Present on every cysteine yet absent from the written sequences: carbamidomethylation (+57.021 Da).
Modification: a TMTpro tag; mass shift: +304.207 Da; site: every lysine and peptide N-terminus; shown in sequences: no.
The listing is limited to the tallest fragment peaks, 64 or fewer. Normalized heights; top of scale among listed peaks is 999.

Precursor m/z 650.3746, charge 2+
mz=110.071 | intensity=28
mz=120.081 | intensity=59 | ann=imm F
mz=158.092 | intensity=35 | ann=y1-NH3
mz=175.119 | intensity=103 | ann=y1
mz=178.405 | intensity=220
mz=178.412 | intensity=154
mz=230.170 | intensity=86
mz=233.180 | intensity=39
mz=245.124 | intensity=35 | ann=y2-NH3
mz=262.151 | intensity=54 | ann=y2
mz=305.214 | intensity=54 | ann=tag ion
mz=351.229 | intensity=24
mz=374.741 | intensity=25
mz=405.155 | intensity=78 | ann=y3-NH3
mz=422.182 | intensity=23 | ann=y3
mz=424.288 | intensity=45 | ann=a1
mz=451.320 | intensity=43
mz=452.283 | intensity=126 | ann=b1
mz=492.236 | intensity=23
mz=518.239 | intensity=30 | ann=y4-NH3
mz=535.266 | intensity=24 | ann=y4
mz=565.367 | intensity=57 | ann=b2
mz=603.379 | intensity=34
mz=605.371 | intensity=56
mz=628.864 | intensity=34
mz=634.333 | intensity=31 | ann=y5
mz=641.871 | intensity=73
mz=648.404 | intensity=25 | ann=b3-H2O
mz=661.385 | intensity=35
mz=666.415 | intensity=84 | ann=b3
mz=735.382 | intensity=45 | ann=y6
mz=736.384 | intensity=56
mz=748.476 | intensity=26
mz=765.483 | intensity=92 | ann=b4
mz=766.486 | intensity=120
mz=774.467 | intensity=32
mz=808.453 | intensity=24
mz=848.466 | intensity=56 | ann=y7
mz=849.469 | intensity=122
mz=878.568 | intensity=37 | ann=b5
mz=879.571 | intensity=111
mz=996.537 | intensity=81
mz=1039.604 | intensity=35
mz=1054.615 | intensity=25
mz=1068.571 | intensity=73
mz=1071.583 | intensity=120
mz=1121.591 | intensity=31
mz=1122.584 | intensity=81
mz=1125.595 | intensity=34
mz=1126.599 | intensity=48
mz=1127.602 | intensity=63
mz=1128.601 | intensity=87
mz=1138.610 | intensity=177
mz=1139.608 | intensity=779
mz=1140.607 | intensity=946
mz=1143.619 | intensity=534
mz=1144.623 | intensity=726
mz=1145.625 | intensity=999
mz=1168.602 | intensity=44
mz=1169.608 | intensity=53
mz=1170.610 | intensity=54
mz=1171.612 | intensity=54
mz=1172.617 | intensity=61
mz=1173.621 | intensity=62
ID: FLTVLCSR - highly likely, 90%
Modified residues: only the fixed ones
Formula: C52[13C]7H99N13[15N]2O15S
Intensity explained: 14%
Cleavages seen: 7 of 7
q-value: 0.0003
Measured neutral mass: 1298.735 Da
Stretches of unproven order: none

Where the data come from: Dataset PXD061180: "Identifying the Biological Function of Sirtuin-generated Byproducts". Organism of origin: Homo sapiens. Sample details: strain: HCT116; material: cell lysate; extract: soluble fraction after 48-58 °C heat gradient; multiplexed treatments: water control, O-acetyl-ADP-ribose, ADP-ribose, nicotinamide, NAD, AMP (1 mM each). The enzyme used for digestion was trypsin. The measurements used Orbitrap Fusion Lumos as the mass spectrometer and HCD for fragmentation.